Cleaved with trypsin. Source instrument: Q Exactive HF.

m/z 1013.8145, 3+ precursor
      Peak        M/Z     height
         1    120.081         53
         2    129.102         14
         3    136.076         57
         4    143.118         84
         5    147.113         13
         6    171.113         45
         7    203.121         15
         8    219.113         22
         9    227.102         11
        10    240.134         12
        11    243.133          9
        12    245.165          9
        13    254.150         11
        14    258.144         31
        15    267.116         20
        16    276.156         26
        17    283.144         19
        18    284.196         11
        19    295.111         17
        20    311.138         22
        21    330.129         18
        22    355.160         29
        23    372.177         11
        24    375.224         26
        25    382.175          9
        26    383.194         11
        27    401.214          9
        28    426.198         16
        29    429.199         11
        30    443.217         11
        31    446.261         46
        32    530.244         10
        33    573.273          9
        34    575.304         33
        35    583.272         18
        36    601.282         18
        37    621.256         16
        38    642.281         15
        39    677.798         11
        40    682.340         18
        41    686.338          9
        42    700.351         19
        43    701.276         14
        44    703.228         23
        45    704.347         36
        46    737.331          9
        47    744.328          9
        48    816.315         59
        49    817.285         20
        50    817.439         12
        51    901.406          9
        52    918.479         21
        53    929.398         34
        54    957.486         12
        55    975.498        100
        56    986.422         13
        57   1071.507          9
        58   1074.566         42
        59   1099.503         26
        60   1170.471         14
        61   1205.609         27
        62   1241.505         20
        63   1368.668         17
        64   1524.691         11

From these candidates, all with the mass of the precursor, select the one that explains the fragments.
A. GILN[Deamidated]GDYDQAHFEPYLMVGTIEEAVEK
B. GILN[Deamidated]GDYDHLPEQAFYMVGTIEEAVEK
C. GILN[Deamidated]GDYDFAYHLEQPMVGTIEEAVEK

Answer: B
Number of matched b and y ions: 13 for A, 16 for B and 13 for C.

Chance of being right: 90%
Fragment matches: {"immonium F": 120.081, "y1-H2O": 129.102, "immonium Y": 136.076, "a2": 143.118, "y1": 147.113, "b2": 171.113, "int AF": 219.113, "int PE": 227.102, "int IE": 243.133, "y2-H2O": 258.144, "int YM-CO": 267.116, "y2": 276.156, "int FY-CO": 283.144, "b3": 284.196, "int YM": 295.111, "int FY": 311.138, "int EEA": 330.129, "int PEQ": 355.160, "int IEE": 372.177, "y3": 375.224, "int AFY": 382.175, "int PEQA": 426.198, "int EEAV": 429.199, "y4": 446.261, "y5": 575.304, "y6-H2O": 686.338, "y6": 704.347, "y8": 918.479, "y9-H2O": 957.486, "y9": 975.498, "b9": 986.422, "a10": 1071.507, "y10": 1074.566, "b10": 1099.503, "y11": 1205.609, "y12": 1368.668, "b14": 1524.691}